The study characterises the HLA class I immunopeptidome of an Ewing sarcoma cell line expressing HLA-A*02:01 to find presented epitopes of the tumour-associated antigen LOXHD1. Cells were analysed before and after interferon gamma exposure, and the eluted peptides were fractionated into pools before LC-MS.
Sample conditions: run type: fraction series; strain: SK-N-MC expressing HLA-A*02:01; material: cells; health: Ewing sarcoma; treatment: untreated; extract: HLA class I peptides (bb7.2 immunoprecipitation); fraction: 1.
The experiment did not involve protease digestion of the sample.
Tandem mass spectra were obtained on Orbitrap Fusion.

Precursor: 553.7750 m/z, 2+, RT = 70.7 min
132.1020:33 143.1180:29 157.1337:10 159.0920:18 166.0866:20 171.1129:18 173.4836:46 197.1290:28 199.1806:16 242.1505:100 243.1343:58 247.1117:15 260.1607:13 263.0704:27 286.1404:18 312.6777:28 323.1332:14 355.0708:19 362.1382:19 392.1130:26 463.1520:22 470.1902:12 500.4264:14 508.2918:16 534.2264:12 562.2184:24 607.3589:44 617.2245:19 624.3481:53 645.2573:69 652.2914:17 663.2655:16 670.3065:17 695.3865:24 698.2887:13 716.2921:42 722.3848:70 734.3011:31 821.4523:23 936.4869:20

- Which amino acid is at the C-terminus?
  L/I = leucine or isoleucine.

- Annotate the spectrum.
  132.1020	y1 +L
260.1607	y2 +Q
247.1117	b2 +VM(ox)
362.1382	b3 +D
562.2184	b5 +EA
663.2655	b6 +T
734.3011	b7 +A
242.1505	y2-18
243.1343	y2-17
645.2573	b6-18
670.3065	b7-64
716.2921	b7-18
534.2264	a5
392.1130	internal M(ox)DE
463.1520	internal M(ox)DEA

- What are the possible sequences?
  VM(ox)DEATALQL - 99%
Probably mixed in: GLDVDGIYRV [z=2] - b2 171.1129, b3 286.1404, y5 607.3589, y6 722.3848, y7 821.4523